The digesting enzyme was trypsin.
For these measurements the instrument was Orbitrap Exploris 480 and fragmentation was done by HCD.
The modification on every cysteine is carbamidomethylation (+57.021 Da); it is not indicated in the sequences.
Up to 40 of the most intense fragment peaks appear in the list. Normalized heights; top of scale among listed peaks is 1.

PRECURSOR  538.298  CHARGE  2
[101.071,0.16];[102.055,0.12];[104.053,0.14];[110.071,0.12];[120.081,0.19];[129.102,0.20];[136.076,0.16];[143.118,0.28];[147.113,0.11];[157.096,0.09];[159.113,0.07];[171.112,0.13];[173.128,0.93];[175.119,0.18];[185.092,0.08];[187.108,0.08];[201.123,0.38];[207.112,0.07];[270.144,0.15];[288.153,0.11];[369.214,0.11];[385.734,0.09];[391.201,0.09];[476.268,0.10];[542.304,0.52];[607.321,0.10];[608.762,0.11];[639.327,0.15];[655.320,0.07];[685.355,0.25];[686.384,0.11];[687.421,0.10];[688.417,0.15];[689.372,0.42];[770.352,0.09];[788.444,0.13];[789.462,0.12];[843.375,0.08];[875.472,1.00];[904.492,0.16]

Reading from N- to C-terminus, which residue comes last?
R (arginine).

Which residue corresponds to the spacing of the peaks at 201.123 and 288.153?
The separation is 87.030, consistent with serine (S) at residue mass 87.032.

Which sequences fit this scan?
TVSVFPGNVR
Certainty: 99%

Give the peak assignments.
120.081: imm(F)
159.113: int. VS-CO
173.128: a2
175.119: y1
187.108: int. VS
201.123: b2
270.144: b3-H2O
288.153: b3
369.214: b4-H2O
542.304: y5
689.372: y6
788.444: y7
875.472: y8

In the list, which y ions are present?
y1, y5, y6, y7 and y8.

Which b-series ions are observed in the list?
b2 and b3.

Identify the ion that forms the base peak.
m/z 875.472 = y8; the last 8 residues (SVFPGNVR), charge 1+.